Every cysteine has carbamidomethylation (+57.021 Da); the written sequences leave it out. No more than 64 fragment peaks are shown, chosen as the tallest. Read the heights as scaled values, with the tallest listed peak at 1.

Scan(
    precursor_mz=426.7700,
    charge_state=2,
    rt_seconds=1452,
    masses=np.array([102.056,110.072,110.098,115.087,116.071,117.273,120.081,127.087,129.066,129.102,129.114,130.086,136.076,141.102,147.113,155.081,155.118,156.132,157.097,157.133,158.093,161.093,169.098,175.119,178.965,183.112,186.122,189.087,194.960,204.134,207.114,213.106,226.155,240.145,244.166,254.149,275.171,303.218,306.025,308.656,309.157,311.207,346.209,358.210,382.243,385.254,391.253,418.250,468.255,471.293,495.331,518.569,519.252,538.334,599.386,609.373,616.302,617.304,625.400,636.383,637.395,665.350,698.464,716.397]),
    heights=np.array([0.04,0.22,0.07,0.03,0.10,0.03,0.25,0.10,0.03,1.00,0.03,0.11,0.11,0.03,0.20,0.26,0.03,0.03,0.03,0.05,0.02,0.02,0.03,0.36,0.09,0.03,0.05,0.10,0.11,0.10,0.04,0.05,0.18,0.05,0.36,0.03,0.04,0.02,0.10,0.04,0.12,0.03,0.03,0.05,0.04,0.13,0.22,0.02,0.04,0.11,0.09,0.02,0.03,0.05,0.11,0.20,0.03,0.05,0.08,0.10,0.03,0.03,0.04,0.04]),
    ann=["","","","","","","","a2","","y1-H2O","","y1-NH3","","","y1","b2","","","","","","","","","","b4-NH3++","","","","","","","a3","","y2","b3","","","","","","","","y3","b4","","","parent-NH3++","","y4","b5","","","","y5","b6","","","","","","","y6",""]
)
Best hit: (+26.02)-AGVKINPK - 65%; something unlisted - 35%
Observed mass: 851.525 Da

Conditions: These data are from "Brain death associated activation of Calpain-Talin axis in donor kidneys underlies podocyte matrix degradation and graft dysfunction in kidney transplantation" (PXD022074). Biological source: Homo sapiens. Sample details: run type: fraction series; material: kidney cortex biopsy, pooled; fraction: gel slice 13. The digest was prepared with trypsin. Spectrometer: Q Exactive HF.